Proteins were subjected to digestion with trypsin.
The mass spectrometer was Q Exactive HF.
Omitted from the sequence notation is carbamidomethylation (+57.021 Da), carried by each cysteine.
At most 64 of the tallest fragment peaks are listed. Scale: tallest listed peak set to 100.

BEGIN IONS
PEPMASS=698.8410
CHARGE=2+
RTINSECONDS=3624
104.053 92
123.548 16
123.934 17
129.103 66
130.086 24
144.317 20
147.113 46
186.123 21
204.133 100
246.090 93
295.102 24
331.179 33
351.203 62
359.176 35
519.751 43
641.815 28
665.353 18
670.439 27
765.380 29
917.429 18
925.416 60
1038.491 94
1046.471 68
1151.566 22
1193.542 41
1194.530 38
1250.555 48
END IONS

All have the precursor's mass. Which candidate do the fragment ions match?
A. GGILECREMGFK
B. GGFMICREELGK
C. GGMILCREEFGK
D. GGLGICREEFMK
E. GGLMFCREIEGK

GGMILCREEFGK, candidate C. Tally of matched b and y ions: 5 for A, 5 for B, 15 for C, 3 for D and 8 for E.

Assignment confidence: almost certain
Fragment annotation:
immonium M: 104.05
y1-H2O: 129.10
y1-NH3: 130.09
y1: 147.11
y2-H2O: 186.12
y2: 204.13
b3: 246.09
a4: 331.18
y3: 351.20
b4: 359.18
y8(2+): 519.75
y10(2+): 641.82
y6: 765.38
b8: 917.43
y7: 925.42
y8: 1038.49
b9: 1046.47
y9: 1151.57
b10: 1193.54
b11: 1250.56